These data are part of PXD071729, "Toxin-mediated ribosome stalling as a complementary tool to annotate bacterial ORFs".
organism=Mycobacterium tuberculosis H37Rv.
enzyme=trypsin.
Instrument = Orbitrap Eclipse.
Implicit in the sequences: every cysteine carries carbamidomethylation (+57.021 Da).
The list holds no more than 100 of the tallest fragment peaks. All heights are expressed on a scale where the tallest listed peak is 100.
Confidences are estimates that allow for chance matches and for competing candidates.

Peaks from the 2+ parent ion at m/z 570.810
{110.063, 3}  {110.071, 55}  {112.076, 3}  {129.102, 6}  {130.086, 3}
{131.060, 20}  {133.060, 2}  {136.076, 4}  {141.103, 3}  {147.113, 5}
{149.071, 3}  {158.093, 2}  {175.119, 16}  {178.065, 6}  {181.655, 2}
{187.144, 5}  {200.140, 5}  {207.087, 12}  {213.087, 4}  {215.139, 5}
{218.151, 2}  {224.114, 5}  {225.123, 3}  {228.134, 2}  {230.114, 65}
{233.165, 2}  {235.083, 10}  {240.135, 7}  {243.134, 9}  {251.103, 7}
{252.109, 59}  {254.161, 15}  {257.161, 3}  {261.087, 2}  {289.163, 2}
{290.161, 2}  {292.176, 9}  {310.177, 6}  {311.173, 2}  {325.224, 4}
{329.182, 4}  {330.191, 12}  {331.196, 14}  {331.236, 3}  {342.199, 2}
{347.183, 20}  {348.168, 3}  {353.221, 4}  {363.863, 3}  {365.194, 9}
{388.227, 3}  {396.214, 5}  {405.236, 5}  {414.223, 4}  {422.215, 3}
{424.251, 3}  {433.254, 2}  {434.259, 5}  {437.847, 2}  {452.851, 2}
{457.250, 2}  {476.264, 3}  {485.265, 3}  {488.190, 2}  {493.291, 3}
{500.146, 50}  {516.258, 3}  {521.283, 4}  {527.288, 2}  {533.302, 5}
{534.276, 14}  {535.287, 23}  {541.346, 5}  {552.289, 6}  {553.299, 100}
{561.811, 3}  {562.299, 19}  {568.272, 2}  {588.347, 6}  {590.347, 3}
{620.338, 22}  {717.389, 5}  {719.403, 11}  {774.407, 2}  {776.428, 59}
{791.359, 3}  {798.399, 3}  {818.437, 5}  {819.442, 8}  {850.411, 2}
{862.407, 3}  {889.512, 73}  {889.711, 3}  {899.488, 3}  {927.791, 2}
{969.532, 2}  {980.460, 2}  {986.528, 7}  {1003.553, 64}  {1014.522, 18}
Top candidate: HNLGVSSATVR
Confidence in the match: confident
Modifications: none
Chemical formula: C47H81N17O16
Monoisotopic mass: 1139.6047 Da
Matched intensity: 44%
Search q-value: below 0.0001
Protein: Heat-inducible transcription repressor HrcA (hrcA, P9WMK3)
Protein's organism: Mycobacterium tuberculosis
Precursor neutral mass: 1139.605 Da
Residues the ladder does not order: S7-V10
Matched peaks: 889.512 [y9] | 1003.553 [y10] | 252.109 [b2] | 776.428 [y8] | 110.071 [imm. H] | 620.338 [y6] | 347.183 [b3-H2O] | 562.299 [precursor-NH3++] | 175.119 [y1] | 719.403 [y7] | 235.083 [b2-NH3] | 365.194 [b3] | 986.528 [y10-NH3] | 200.140 [int(NL-CO)] | 224.114 [a2] | 533.302 [y5] | 521.283 [b5] | 561.811 [precursor-H2O++] | 257.161 [y2-NH3] | 348.168 [b3-NH3] | 422.215 [b4] | 493.291 [a5] | 850.411 [b9-NH3] | 228.134 [int(NL)] | 158.093 [y1-NH3]